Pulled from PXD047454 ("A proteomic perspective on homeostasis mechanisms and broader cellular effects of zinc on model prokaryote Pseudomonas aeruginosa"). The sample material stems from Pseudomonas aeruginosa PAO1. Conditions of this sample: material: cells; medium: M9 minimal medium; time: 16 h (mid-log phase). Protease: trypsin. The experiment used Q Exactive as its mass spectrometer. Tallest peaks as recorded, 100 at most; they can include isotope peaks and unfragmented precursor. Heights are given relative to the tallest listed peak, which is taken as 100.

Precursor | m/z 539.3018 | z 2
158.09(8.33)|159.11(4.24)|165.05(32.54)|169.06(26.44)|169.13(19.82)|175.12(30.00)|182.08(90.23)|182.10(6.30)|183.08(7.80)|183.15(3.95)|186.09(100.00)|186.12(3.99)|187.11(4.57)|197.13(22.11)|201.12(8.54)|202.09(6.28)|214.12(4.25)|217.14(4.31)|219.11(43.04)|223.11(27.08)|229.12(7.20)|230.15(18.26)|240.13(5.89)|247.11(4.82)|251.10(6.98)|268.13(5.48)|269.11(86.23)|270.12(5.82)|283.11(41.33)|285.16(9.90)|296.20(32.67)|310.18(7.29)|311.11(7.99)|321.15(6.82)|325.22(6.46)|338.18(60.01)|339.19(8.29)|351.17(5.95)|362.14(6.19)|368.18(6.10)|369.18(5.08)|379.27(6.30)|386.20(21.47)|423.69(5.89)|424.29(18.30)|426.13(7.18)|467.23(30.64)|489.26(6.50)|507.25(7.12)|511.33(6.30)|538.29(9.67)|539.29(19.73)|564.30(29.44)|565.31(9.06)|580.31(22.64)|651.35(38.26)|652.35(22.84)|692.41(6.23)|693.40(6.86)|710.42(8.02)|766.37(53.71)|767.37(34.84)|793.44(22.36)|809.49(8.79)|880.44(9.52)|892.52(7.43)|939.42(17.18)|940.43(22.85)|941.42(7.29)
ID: ANVTKPVVSY
Confidence in the match: near certain
PTMs: none | Elemental formula: C49H80N12O15 | Theoretical neutral mass: 1076.5866 Da | Explained intensity: 42% | Backbone bonds with an ion: 7 of 9 | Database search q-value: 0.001 | From protein: Succinate--CoA ligase [ADP-forming] subunit alpha (sucD, Q51567) | Location: 224-233 | Taxon: Pseudomonas aeruginosa | Observed mass: 1076.589 Da | Order not shown by the fragments: A1-N2, P6-V7
Fragment annotation:
- b2, 186.09
- y1, 182.08
- y2, 269.11
- internal PVV, 296.20
- y5, 564.30
- b2-NH3, 169.06
- y7, 793.44
- b4, 386.20
- internal KPVV, 424.29
- b3, 285.16
- y5 isotope, 565.31
- b8, 809.49
- a2, 158.09
- b7, 710.42
- y1 isotope, 183.08
- y8, 892.52
- y2-H2O, 251.10
- b7-NH3, 693.40
- internal KPV, 325.22
- y3, 368.18
- y2 isotope, 270.12
- b3-NH3, 268.13
- b4-NH3, 369.18